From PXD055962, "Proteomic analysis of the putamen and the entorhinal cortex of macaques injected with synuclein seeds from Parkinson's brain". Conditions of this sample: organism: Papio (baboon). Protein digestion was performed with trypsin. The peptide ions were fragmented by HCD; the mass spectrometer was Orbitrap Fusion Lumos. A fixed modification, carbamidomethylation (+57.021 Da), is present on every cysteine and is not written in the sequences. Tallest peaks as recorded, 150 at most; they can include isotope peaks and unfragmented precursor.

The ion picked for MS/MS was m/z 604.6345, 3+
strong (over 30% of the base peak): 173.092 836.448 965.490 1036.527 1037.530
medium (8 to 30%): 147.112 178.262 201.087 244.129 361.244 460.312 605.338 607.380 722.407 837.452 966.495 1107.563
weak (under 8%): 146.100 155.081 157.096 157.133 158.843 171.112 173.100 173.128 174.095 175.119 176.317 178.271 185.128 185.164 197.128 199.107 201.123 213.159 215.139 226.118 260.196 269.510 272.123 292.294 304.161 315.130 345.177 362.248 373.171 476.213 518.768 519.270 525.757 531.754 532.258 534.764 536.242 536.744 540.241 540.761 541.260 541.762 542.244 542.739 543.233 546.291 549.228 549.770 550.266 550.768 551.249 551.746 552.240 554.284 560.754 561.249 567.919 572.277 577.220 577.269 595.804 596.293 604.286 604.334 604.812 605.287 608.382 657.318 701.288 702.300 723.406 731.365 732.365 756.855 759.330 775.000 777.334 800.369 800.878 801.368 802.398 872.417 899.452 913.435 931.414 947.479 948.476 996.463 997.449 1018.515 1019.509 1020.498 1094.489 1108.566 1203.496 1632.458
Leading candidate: IVYGHLDDPAGQEIER, 90%
Chemical formula: C79H122N22O27
Precursor error: -1.8 ppm
Explained intensity: 9%
Neutral mass: 1810.882 Da
Explained peaks:
- y1, 175.12
- a2, 185.16
- b2, 213.16
- y2, 304.16
- b10-H2O++, 532.26
- b10++, 541.26
- b10++ isotope, 541.76
- y4, 546.29
- y5-NH3, 657.32
- y6, 731.37
- y6 isotope, 732.37
- y14++, 800.37
- y14++ isotope, 800.88
- y7, 802.40
- y8, 899.45
- b8, 913.44
- y9-H2O, 996.46
- y9-NH3, 997.45
Probably co-isolated: TAAENDFVTLK (2+, m/z 604.81): y1 147.11, b2 173.09, b3 244.13, y2 260.20, y3 361.24, b4 373.17, y4 460.31, y5 607.38, y6 722.41, y7 836.45, y8 965.49, y9 1036.53, y10 1107.56